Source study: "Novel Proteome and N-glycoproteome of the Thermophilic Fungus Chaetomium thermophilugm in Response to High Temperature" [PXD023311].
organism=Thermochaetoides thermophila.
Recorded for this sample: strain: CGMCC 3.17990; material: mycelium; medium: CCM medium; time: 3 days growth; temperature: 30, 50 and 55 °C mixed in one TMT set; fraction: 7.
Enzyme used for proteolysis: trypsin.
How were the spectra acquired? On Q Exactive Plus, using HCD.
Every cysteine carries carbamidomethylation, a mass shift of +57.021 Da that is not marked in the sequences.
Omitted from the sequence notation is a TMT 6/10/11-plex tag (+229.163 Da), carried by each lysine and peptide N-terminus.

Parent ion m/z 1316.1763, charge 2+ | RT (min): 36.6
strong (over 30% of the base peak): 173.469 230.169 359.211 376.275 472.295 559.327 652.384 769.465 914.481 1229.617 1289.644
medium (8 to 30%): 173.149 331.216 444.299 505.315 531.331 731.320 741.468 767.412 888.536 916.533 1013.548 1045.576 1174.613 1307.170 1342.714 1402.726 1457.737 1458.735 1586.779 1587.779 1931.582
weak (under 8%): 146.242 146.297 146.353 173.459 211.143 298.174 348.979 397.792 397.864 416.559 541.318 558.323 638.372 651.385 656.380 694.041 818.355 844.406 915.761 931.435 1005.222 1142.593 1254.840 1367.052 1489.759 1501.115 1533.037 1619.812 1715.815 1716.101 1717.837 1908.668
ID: EISPLFEEDISEVFDFEK
ID confidence: confident
Modified residues: only the fixed ones
Molecular formula: C116[13C]8H185N21[15N]2O39
Calculated mass: 2630.3409 Da
Bond coverage: 17 of 17
From protein: argininosuccinate lyase (CTHT_0047460, G0S9W9)
Location: 422-439
Protein's organism: Chaetomium thermophilum
Order not fixed by the main ion series: none
Ion assignments: 376.275: y1, 505.315: y2, 652.384: y3, 767.412: y4, 914.481: y5, 1013.548: y6, 1142.593: y7, 1229.617: y8, 1342.714: y9, 1457.737: y10, 1586.779: y11, 1715.815: y12, 359.211: b1, 472.295: b2, 559.327: b3, 656.380: b4, 769.465: b5, 916.533: b6, 1045.576: b7, 1174.613: b8, 1289.644: b9, 1402.726: b10, 1489.759: b11, 541.318: b3-H2O, 638.372: b4-H2O, 331.216: a1, 444.299: a2, 531.331: a3, 741.468: a5, 888.536: a6, 1307.170: precursor-H2O 2+, 211.143: internal PL, 298.174: internal ISP, 731.320: internal PLFEED, 230.169: cleaved tag, 1458.735: y10 isotope, 1587.779: y11 isotope